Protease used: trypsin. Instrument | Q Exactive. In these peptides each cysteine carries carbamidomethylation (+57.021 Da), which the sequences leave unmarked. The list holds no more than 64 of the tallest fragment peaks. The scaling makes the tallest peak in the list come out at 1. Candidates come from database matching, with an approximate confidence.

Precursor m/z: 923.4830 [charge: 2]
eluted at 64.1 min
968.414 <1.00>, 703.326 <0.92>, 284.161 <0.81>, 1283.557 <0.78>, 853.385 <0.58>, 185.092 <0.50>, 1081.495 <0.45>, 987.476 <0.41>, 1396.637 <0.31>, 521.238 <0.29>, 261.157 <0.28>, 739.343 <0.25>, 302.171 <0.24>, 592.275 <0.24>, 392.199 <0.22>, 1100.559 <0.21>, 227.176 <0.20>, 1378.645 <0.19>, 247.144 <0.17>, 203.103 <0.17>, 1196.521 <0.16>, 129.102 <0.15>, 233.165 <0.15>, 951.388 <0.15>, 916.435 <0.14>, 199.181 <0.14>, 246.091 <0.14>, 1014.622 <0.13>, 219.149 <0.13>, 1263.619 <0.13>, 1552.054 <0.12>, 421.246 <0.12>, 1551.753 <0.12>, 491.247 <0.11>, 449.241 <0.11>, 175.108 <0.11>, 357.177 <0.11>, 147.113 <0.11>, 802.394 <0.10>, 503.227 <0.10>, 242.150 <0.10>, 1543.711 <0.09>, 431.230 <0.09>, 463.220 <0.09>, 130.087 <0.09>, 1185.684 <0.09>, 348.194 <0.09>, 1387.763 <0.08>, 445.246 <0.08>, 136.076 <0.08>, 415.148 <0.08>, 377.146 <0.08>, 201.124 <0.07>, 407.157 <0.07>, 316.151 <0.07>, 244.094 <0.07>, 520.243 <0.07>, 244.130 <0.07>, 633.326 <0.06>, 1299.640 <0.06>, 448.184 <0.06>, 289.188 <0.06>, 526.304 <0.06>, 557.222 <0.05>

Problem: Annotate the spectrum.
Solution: [(129.102, "y1-H2O"), (130.087, "y1-NH3"), (136.076, "imm. Y"), (147.113, "y1"), (199.181, "a2"), (201.124, "y2-NH3"), (227.176, "b2"), (289.188, "y3"), (348.194, "int(YLA)"), (357.177, "int(IQD)"), (407.157, "int(QDY)"), (415.148, "int(PDSD)"), (463.220, "int(DYLA)"), (491.247, "y5"), (520.243, "int(IQDY)"), (557.222, "int(PDSDAA)"), (703.326, "y7"), (802.394, "y8"), (916.435, "y9"), (987.476, "y10"), (1100.559, "y11"), (1263.619, "y12"), (1378.645, "y13")]

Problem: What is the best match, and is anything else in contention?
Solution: LIIQDYLANVPDSDAAK
P(correct): 0.99

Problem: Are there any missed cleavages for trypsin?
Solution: No missed cleavages.

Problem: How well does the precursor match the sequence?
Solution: From the calculated m/z, 923.4833, an error of -0.3 ppm follows.

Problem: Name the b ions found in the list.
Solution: b2.